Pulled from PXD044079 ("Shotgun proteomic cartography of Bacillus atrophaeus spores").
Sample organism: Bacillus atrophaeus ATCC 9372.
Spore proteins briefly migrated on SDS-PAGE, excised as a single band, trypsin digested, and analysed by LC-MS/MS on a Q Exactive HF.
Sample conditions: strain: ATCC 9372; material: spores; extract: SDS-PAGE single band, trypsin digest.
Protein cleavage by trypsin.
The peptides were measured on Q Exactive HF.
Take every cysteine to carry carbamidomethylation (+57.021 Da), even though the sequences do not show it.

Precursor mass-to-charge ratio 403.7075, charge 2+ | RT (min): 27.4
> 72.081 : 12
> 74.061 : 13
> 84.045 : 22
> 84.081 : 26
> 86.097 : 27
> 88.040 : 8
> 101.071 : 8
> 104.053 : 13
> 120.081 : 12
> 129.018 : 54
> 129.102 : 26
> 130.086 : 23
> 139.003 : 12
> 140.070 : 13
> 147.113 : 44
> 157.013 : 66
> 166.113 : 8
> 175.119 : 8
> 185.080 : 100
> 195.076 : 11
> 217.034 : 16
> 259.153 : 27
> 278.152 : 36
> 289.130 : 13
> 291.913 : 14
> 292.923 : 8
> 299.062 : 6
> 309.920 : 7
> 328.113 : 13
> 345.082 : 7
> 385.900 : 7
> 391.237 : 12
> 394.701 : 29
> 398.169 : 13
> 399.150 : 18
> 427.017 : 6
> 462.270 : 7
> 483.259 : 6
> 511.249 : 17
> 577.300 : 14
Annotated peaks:
m/z 147.113: y1+
m/z 278.152: y2+
m/z 391.237: y3+
m/z 462.270: y4+
m/z 577.300: y5+
m/z 129.102: y1-H2O+
m/z 130.086: y1-NH3+
m/z 328.113: b3-NH3+
m/z 398.169: b4-H2O+
m/z 399.150: b4-NH3+
m/z 511.249: b5-H2O+
m/z 101.071: a1+
m/z 394.701: parent-H2O++
m/z 74.061: T immonium
m/z 84.045: Q-NH3 immonium
m/z 84.081: K-NH3 immonium
m/z 86.097: L/I immonium
m/z 88.040: D immonium
m/z 104.053: M immonium
Matches:
* QTDALMK (99%)
Modifications: none; Formula: C33H59N9O12S; Calculated monoisotopic mass: 805.4004 Da; Explained intensity: 47%; Backbone bonds with an ion: 5 of 6; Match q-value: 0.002; Source protein: Aldehyde dehydrogenase (BATR1942_01265, A0ABM5LTM7); Residues: 334-340; Taxon: Bacillus atrophaeus; Order not fixed by the main ion series: Q1-T2